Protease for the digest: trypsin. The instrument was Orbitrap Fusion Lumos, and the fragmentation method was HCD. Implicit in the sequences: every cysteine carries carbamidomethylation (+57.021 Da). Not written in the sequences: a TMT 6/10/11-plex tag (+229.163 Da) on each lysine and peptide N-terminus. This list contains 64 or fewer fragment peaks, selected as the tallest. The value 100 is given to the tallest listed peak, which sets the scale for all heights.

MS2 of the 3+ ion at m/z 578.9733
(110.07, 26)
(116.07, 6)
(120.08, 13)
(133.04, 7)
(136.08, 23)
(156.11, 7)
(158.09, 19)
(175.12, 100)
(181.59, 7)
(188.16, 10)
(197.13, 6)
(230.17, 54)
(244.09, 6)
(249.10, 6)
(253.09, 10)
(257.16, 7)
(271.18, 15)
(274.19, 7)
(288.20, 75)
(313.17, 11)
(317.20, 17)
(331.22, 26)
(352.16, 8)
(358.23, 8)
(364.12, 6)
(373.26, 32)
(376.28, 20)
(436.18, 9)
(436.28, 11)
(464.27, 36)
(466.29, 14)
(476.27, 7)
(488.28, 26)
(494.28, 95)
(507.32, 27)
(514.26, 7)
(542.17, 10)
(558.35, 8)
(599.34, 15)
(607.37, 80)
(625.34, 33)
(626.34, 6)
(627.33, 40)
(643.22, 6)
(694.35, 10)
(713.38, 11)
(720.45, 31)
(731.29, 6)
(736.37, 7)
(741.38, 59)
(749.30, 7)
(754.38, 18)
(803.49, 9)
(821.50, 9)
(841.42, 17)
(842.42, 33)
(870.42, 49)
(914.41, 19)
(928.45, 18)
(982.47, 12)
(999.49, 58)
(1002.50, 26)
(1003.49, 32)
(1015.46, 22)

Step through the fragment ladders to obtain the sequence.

The precursor, m/z 578.9733 with charge state 3+, has neutral mass 1733.898 Da.

The y ions, taken from the C-terminus, build up from water plus a proton (19.018):
y1 175.12: +156.10 = R
y2 274.19: +99.07 = V
y3 373.26: +99.07 = V
y4 488.28: +115.02 = D
y5 625.34: +137.06 = H
y6 754.38: +129.04 = E
y7 914.41: +160.03 = C(+57.02)
y8 1015.46: +101.05 = T
Going from the last y ion to the whole peptide (MH+): 719.45 = a stretch that the mass alone does not identify

b ladder, read from the N-terminal end, beginning with a proton (1.007):
b1 331.22: +330.21 = T with the terminal +229.16
b2 494.28: +163.06 = Y
b3 607.37: +113.09 = L/I
b4 720.45: +113.08 = L/I
b5 821.50: +101.05 = T

This spectrum was matched to TYILTCEHDVVR, which has a computed mass of 1733.897 Da. Telling L from I takes more than these masses.

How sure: high
Annotation:
- 110.07: Imm-H
- 133.04: Imm-C(cam)
- 136.08: Imm-Y
- 158.09: y1-NH3
- 175.12: y1
- 230.17: cleaved tag
- 253.09: internal-HD
- 257.16: y2-NH3
- 274.19: y2
- 313.17: y5^2
- 331.22: b1
- 352.16: internal-HDV
- 373.26: y3
- 466.29: a2
- 476.27: b2-H2O
- 488.28: y4
- 494.28: b2
- 542.17: internal-CEHD
- 607.37: b3
- 625.34: y5
- 720.45: b4
- 736.37: y6-H2O
- 754.38: y6
- 803.49: b5-H2O
- 821.50: b5
- 914.41: y7
- 1015.46: y8